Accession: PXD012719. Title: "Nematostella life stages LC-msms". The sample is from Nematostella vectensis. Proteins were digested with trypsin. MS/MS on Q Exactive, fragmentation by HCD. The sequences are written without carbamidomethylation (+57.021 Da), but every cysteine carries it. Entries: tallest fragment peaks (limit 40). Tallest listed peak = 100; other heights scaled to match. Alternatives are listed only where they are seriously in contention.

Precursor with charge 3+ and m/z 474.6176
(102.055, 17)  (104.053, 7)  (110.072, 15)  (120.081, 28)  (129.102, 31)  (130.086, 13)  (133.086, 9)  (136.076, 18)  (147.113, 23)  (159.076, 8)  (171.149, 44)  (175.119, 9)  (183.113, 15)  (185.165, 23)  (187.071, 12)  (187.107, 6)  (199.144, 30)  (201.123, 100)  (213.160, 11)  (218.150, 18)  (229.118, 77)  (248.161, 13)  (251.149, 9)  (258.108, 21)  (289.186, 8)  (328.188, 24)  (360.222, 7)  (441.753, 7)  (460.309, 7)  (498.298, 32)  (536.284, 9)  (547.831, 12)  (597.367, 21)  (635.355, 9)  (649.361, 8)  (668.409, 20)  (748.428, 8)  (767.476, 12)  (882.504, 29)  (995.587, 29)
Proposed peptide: VEVVLDVAHLVTK (0.99)
Mods: none
Formula: C65H112N16O19
Explained intensity: 75%
Bond coverage: 10 of 12
Measured neutral mass: 1420.831 Da
Residues the ladder does not order: V1-E2, L10-V11
Identified fragments: 147.113 = y1; 248.161 = y2; 460.309 = y4; 597.367 = y5; 668.409 = y6; 767.476 = y7; 882.504 = y8; 441.753 = y8++; 995.587 = y9; 498.298 = y9++; 547.831 = y10++; 229.118 = b2; 328.188 = b3; 129.102 = y1-H2O; 130.086 = y1-NH3; 201.123 = a2; 171.149 = int. VV-CO; 185.165 = int. VL-CO; 199.144 = int. VV; 213.160 = int. VL; 251.149 = int. HL; 102.055 = imm. E; 110.072 = imm. H